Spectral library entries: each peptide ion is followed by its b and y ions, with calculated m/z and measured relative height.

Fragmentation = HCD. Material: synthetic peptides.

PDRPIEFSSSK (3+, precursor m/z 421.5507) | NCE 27
147.1128 15 <y1>
204.6081 1 <y4(2+)>
213.0870 2 <b2>
233.6241 4 <b4(2+)>
234.1448 10 <y2>
278.1423 5 <y5(2+)>
290.1661 10 <b5(2+)>
321.1768 12 <y3>
354.6874 33 <b6(2+)>
369.1881 6 <b3>
408.2089 23 <y4>
428.2216 11 <b7(2+)>
447.7320 2 <y8(2+)>
466.2408 2 <b4>
471.7376 6 <b8(2+)>
515.2536 2 <b9(2+)>
525.7825 24 <y9(2+)>
555.2773 27 <y5>
558.7697 2 <b10(2+)>
579.3250 11 <b5>
583.2960 100 <y10(2+)>
684.3199 10 <y6>
708.3675 22 <b6>
855.4359 5 <b7>
894.4567 3 <y8>
942.4680 2 <b8>

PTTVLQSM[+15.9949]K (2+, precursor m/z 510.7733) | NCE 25
147.1128 15 <y1>
199.1077 76 <b2>
294.1482 7 <y2>
300.1554 20 <b3>
381.1802 14 <y3>
399.2238 23 <b4>
411.7231 4 <y7(2+)>
462.2469 6 <y8(2+)>
509.2388 29 <y4>
512.3079 11 <b5>
622.3229 62 <y5>
640.3665 9 <b6>
721.3913 36 <y6>
822.4390 100 <y7>
923.4866 48 <y8>

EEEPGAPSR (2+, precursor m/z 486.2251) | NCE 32
175.1190 53 <y1>
259.0925 22 <b2>
292.6612 59 <y6(2+)>
359.2037 43 <y3>
487.2623 35 <y5>
584.3151 100 <y6>
713.3577 25 <y7>

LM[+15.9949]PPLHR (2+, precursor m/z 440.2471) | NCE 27
175.1190 4 <y1>
261.1267 13 <b2>
261.6610 1 <y4(2+)>
310.1874 37 <y5(2+)>
383.7051 5 <y6(2+)>
522.3147 8 <y4>
619.3674 100 <y5>
766.4028 1 <y6>